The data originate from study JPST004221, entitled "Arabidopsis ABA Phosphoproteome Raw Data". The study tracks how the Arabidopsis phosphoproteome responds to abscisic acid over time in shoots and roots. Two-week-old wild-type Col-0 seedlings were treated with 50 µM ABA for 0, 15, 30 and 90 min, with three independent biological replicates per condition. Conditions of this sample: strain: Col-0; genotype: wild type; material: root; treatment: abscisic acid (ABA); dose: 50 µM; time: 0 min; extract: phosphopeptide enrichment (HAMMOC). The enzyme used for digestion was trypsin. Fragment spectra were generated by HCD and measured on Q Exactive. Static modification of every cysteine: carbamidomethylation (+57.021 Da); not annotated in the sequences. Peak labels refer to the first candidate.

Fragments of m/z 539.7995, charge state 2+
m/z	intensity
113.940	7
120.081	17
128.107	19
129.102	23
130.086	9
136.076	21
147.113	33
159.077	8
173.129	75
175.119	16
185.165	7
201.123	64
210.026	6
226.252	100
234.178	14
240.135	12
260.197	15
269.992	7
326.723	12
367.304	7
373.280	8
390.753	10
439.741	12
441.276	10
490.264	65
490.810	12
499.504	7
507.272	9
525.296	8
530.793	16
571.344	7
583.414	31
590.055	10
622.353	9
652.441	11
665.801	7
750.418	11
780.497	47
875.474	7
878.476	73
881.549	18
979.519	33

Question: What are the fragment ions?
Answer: 129.10 (y1-H2O) | 130.09 (y1-NH3) | 147.11 (y1) | 159.08 (int(TG)) | 173.13 (a2) | 201.12 (b2) | 240.14 (b3-H2O) | 260.20 (y2) | 326.72 (y6-H3PO4++) | 373.28 (y3) | 390.75 (y8-H3PO4++) | 439.74 (y8++) | 441.28 (y9-H3PO4++) | 490.26 (y9++) | 490.81 (p-H3PO4++) | 530.79 (p-H2O++) | 583.41 (y5) | 652.44 (y6-H3PO4) | 750.42 (y6) | 780.50 (y8-H3PO4) | 878.48 (y8) | 881.55 (y9-H3PO4) | 979.52 (y9)

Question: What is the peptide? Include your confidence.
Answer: {"VTGAS[Phospho]PLLLK": "99%"}

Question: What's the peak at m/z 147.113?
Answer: Assignment for m/z 147.113: y1, i.e. the last residue (K), charge 1+.

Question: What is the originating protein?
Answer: Protein STICHEL (STI, O64728), residues 220 to 229 (other genes whose proteins hold it: 5).

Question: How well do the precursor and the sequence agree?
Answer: Calculation gives m/z 539.7990, hence an error of +0.9 ppm.